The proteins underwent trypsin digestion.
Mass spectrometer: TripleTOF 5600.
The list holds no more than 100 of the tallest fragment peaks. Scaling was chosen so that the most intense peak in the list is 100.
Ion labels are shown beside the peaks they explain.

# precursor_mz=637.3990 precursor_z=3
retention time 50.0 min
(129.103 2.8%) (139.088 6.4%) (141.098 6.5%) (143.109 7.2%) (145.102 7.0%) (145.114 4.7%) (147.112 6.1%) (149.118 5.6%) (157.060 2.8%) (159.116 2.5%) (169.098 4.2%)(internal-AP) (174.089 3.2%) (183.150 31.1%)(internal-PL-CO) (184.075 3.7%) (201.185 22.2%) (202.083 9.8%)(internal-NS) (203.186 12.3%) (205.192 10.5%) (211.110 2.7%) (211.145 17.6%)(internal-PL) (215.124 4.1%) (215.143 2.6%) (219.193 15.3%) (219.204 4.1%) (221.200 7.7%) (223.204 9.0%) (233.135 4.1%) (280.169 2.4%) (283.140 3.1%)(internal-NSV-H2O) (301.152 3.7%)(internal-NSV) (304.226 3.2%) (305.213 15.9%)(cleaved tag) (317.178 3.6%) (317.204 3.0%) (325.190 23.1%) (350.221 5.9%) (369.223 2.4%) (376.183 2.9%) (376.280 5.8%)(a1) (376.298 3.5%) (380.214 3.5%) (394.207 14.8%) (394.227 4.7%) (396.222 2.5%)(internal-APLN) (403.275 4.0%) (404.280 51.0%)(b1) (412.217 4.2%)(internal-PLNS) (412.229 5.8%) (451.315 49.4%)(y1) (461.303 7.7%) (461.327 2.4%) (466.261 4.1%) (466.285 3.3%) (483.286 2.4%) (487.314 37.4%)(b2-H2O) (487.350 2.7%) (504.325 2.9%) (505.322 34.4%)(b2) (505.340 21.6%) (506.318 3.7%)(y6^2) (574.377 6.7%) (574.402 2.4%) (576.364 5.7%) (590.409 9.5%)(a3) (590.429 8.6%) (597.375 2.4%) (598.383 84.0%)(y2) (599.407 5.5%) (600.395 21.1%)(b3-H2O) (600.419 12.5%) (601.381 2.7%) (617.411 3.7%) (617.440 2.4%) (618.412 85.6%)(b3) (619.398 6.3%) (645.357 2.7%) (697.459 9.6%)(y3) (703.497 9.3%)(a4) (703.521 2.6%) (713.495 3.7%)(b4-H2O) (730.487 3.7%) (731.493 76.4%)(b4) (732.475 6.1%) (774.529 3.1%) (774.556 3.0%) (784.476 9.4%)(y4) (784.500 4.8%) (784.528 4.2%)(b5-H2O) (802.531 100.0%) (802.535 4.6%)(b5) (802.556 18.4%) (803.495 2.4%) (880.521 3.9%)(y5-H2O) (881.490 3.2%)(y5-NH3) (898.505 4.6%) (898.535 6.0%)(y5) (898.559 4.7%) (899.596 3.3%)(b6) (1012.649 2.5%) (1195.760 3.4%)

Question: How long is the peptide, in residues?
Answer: 12 amino acid residues.

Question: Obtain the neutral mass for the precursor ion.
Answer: Mass (neutral) 1909.175 Da, computed as (m/z − 1.00728) × 3.

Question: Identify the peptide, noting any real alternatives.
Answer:
- (+304.21)-VTLLAPLNSVFK(+304.21) - 0.99

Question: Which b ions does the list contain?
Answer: b1, b2, b3, b4, b5 and b6.

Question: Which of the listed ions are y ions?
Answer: y1, y2, y3, y4, y5 and y6.

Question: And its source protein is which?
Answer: Transforming growth factor-beta-induced protein ig-h3 (TGFBI, A0ABI7XWC1), residues 410 to 421.

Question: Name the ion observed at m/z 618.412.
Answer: The peak at m/z 618.412 belongs to b3, i.e. the first 3 residues (VTL), charge 1+.